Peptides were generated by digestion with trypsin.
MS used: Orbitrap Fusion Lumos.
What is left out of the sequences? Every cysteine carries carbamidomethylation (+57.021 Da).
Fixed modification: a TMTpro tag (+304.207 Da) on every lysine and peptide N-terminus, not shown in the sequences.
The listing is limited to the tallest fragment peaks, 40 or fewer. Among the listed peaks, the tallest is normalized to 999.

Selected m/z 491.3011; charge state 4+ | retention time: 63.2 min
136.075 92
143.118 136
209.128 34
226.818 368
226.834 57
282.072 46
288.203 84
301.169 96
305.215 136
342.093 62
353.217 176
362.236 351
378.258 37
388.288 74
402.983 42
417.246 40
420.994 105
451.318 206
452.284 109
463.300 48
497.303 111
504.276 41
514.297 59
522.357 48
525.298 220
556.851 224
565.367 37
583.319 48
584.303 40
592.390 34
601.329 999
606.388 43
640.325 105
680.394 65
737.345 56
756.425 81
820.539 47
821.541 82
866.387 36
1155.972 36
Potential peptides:
1. FIDKVNDAK (secure, 99%)
Modified residues: only the fixed ones
Calculated mass: 1961.1767 Da
Bonds covered: 7 of 8
Neutral mass: 1961.175 Da
Order not shown by the fragments: N6-D7
Identified fragments:
* 305.215 = whole tag
* 451.318 = y(1)
* 452.284 = b(1)
* 522.357 = y(2)
* 556.851 = b(4)++
* 565.367 = b(2)
* 606.388 = b(5)++
* 680.394 = b(3)